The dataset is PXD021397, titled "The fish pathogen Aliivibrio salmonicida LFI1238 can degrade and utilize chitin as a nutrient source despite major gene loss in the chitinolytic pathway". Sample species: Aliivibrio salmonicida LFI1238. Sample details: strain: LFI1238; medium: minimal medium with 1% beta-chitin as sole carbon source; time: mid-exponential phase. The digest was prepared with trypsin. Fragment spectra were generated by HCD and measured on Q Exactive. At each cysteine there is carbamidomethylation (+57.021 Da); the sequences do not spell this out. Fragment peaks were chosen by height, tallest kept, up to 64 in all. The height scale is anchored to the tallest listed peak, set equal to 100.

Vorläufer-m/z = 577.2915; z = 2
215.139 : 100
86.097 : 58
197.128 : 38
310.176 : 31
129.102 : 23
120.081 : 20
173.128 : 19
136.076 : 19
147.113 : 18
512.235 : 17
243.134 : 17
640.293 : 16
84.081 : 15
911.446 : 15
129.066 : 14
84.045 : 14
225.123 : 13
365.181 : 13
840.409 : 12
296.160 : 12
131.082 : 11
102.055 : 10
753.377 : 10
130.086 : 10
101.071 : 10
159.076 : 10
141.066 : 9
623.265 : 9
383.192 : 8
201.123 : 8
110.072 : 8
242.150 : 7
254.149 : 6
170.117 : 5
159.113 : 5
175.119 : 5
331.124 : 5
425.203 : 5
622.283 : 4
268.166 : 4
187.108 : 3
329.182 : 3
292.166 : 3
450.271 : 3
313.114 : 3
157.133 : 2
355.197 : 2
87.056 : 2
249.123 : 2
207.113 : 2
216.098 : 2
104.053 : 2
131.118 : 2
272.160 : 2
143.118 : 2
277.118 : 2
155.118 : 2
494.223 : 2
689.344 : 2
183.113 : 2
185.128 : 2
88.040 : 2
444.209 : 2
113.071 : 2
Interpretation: EIASLQSDYK
Confidence in the match: secure, 99%
Modifications: none | Calculated mass: 1152.5663 Da | Error: +1.9 ppm | Intensity explained: 79% | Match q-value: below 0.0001 | Protein match: Chaperone protein skp (VSAL_I2418, B6EK48) | Location: 97-106 | Observed mass: 1152.568 Da
Explained peaks: y(1) (147.11); y(2) (310.18); y(3) (425.20); y(4) (512.24); y(5) (640.29); y(6) (753.38); y(7) (840.41); y(8) (911.45); b(2) (243.13); y(1)-H2O (129.10); y(1)-NH3 (130.09); y(2)-H2O (292.17); y(4)-H2O (494.22); y(5)-H2O (622.28); y(5)-NH3 (623.27); b(2)-H2O (225.12); b(3)-H2O (296.16); b(4)-H2O (383.19); a(1) (102.06); a(2) (215.14); internal AS-CO (131.08); internal AS-H2O (141.07); internal IA-CO (157.13); internal AS (159.08); internal SL-CO (173.13); internal SL-H2O (183.11); internal IA (185.13); internal SL (201.12); internal QS (216.10); internal LQ (242.15); internal IAS-H2O (254.15); internal IAS (272.16); internal QSD-H2O (313.11); internal SLQ (329.18); internal QSD (331.12); internal LQSD (444.21); imm E-H2O (84.05); imm K-NH3 (84.08); imm L/I (86.10); imm D (88.04); imm Q (101.07); imm Y (136.08)